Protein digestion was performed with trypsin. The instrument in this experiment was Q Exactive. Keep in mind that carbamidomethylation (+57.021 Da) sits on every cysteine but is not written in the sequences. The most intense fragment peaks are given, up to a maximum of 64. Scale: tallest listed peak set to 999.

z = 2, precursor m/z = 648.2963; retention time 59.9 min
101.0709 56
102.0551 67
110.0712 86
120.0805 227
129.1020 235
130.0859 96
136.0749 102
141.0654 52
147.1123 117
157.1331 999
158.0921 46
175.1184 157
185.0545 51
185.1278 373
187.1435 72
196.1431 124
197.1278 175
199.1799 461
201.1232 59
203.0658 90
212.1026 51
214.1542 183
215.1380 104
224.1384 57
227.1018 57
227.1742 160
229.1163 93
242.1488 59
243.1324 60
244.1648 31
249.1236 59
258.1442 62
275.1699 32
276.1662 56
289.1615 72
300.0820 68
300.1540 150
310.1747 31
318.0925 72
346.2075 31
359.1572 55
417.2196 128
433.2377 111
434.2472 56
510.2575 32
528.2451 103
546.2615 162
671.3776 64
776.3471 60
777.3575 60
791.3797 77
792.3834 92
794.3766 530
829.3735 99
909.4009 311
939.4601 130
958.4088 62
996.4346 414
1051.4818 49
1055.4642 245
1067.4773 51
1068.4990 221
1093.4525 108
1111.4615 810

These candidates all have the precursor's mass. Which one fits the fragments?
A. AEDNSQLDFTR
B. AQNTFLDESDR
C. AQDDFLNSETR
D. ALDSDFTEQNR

It's D: ALDSDFTEQNR.

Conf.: 0.99
Interpreted peaks:
m/z 175.1184: y1
m/z 289.1615: y2
m/z 417.2196: y3
m/z 546.2615: y4
m/z 794.3766: y6
m/z 909.4009: y7
m/z 996.4346: y8
m/z 1111.4615: y9
m/z 185.1278: b2
m/z 300.1540: b3
m/z 158.0921: y1-17
m/z 528.2451: y4-18
m/z 777.3575: y6-17
m/z 1093.4525: y9-18
m/z 157.1331: a2
m/z 185.0545: int DS-18
m/z 201.1232: int LD-28
m/z 203.0658: int DS
m/z 229.1163: int LD
m/z 249.1236: int FT
m/z 300.0820: int DSD-18
m/z 318.0925: int DSD
m/z 359.1572: int TEQ
m/z 101.0709: imm(Q)
m/z 102.0551: imm(E)
m/z 120.0805: imm(F)